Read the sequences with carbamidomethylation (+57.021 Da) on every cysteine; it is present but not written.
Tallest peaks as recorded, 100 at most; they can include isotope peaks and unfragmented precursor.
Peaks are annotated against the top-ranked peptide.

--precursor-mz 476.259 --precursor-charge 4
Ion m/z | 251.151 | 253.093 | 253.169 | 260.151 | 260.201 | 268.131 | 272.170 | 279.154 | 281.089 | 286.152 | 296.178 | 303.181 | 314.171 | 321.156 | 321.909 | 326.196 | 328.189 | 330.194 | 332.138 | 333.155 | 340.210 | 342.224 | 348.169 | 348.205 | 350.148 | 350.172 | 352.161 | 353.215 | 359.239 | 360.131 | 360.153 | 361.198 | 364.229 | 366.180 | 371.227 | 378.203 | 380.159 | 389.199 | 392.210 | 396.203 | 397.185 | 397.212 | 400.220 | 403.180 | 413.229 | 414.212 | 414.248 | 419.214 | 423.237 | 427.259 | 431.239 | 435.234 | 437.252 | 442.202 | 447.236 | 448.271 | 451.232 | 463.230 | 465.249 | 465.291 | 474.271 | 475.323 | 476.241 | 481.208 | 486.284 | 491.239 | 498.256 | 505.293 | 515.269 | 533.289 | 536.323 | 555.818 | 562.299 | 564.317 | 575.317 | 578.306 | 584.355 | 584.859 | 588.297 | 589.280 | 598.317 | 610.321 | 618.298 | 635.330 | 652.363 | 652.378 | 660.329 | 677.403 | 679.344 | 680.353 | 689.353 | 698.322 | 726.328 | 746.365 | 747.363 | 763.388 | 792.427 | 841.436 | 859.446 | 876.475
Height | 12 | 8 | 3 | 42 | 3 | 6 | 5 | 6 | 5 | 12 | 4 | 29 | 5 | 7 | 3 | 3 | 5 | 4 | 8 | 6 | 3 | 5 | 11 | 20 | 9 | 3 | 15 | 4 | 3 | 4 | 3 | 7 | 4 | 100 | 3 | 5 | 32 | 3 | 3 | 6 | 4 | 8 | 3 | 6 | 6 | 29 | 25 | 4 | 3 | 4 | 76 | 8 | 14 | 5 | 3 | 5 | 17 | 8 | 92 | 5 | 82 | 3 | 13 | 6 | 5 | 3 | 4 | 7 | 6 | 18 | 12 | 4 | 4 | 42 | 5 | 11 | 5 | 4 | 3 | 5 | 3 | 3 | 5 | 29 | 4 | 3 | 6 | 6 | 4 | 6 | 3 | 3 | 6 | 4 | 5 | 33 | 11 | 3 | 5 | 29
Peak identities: 303.181 is y2 +QR | 431.239 is y3 +Q | 578.306 is y4 +F | 635.330 is y5 +G | 763.388 is y6 +Q | 876.475 is y7 +L | 251.151 is b2 +IH | 366.180 is b3 +D | 465.249 is b4 +V | 564.317 is b5 +V | 677.403 is b6 +L | 792.427 is b7 +D | 423.237 is b11³⁺ | 286.152 is y2-NH3 | 413.229 is y3-H2O | 414.212 is y3-NH3 | 618.298 is y5-NH3 | 746.365 is y6-NH3 | 859.446 is y7-NH3 | 348.169 is b3-H2O | 447.236 is b4-H2O | 437.252 is a4 | 536.323 is a5 | 253.093 is internal HD | 314.171 is internal DVV | 328.189 is internal VLD | 333.155 is internal QGF | 348.205 is internal PHL | 350.148 is internal DPH | 352.161 is internal HDV | 427.259 is internal DVVL | 451.232 is internal HDVV | 463.230 is internal LDPH | 533.289 is internal PHLQG | 680.353 is internal PHLQGF
Match: IHDVVLDPHLQGFQQR, 0.99
Modifications: none
Share of listed intensity explained: 60%
Bond coverage: 12 of 15
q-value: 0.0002
Source protein: Methionine S-methyltransferase (MMT1, Q9MBC2)

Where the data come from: The origin of the sample is Hordeum vulgare. Peptides were generated by digestion with trypsin. Instrument of acquisition: maXis.